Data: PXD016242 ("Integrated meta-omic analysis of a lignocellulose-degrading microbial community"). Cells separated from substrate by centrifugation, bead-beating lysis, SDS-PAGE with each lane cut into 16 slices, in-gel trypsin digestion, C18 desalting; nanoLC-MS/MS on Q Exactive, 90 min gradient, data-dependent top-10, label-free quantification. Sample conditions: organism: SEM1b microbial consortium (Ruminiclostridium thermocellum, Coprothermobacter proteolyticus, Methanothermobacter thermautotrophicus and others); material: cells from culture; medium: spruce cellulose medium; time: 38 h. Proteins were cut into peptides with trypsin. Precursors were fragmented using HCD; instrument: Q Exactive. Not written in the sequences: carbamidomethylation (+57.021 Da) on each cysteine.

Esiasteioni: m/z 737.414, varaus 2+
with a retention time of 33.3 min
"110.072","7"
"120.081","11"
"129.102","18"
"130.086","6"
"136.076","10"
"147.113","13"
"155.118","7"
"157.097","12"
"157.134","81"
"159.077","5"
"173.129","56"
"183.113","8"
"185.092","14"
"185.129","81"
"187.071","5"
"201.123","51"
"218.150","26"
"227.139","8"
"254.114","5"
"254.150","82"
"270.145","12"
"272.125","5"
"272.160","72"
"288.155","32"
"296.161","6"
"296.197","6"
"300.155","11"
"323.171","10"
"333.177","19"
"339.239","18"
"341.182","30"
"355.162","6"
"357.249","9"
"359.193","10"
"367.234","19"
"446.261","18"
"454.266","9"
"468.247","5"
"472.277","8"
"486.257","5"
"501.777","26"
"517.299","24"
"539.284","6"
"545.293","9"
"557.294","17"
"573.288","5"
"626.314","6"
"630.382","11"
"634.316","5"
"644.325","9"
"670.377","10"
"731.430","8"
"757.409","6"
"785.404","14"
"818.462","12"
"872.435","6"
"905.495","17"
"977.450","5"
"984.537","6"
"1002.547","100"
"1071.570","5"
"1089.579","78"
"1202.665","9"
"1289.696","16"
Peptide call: ALSISPSSTLAIDAK
Match confidence: very strong, 99%
Intensity explained: 77% | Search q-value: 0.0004 | Observed mass: 1472.813 Da
Identified fragments:
* 1002.547 = y10
* 254.150 = b3-H2O
* 185.129 = b2
* 157.134 = a2
* 1089.579 = y11
* 272.160 = b3
* 201.123 = y2-NH3
* 288.155 = int SIS
* 501.777 = y10++
* 218.150 = y2
* 517.299 = y5
* 367.234 = b4-H2O
* 333.177 = y3
* 446.261 = y4
* 129.102 = y1-H2O
* 905.495 = y9
* 557.294 = int PSSTLA
* 1289.696 = y13
* 185.092 = int SP
* 147.113 = y1
* 818.462 = y8
* 270.145 = int SIS-H2O
* 157.097 = int SP-CO
* 300.155 = int AID
* 630.382 = y6
* 1202.665 = y12
* 545.293 = y11++
* 454.266 = b5-H2O
* 472.277 = b5
* 731.430 = y7
* 984.537 = y10-H2O
* 130.086 = y1-NH3
* 254.114 = int SPS-H2O
* 159.077 = int DA-CO
* 272.125 = int SPS
* 486.257 = int PSSTL
* 187.071 = int DA
* 1071.570 = y11-H2O